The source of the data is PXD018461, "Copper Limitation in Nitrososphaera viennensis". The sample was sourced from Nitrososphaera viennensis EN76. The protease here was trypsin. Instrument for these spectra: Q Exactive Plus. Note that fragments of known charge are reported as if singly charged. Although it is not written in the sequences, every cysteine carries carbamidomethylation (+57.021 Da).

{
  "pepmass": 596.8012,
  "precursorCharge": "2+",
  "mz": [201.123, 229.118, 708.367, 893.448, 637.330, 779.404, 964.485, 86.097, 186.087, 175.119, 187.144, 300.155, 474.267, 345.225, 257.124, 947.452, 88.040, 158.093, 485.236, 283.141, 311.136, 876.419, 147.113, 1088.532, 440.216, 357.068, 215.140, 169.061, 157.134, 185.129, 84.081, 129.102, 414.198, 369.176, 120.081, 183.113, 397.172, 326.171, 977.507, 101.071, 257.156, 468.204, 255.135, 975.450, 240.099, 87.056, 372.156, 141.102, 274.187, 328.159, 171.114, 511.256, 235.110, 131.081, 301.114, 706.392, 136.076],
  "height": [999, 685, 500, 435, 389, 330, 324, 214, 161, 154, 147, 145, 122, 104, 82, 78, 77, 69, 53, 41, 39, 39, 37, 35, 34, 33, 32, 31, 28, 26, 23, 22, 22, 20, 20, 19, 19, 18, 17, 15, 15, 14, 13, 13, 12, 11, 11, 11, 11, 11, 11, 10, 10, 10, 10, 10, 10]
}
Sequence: DLANAAYEAVR
Posterior probability: 99%
Modified residues: none
Elemental formula: C51H81N15O18
Mass error: -0.5 ppm
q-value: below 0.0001
Residues the ladder does not order: D1-L2
Peaks accounted for: Imm-L/I (86.10), Imm-N (87.06), a(1) (88.04), Imm-Y (136.08), LA-CO internal (157.13), y(1)-NH3 (158.09), AV internal (171.11), y(1) (175.12), LA internal (185.13), AN internal (186.09), a(2) (201.12), b(2) (229.12), AY internal (235.11), ANA internal (257.12), y(2) (274.19), b(3) (300.16), ANAA internal (328.16), y(3) (345.23), b(4)-NH3 (397.17), b(4) (414.20), b(5)-NH3 (468.20), y(4) (474.27), b(5) (485.24), y(5) (637.33), y(6) (708.37), y(7) (779.40), y(8)-NH3 (876.42), y(8) (893.45), y(9)-NH3 (947.45), y(9) (964.49)